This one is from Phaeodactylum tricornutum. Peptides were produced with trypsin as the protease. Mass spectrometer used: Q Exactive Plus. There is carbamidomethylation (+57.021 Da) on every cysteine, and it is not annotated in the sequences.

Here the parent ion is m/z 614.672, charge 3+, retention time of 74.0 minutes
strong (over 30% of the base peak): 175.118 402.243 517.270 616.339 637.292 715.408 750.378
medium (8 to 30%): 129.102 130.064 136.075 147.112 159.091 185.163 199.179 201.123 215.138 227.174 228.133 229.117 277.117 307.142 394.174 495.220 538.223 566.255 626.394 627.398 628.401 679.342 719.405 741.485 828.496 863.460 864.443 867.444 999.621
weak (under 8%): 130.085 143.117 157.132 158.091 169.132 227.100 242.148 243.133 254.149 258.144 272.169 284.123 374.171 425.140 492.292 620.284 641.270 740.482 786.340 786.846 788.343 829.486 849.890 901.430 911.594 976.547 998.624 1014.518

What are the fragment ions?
[(175.118, "y1"), (402.243, "y3"), (517.270, "y4"), (616.339, "y5"), (715.408, "y6"), (828.496, "y7"), (227.174, "b2"), (867.444, "b8"), (1014.518, "b9"), (158.091, "y1-NH3"), (199.179, "a2"), (284.123, "GPE internal"), (374.171, "PEF internal")]

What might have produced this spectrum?
ILIEDGPEFLVVDNIR
Estimated probability: 99%
Alternatives: -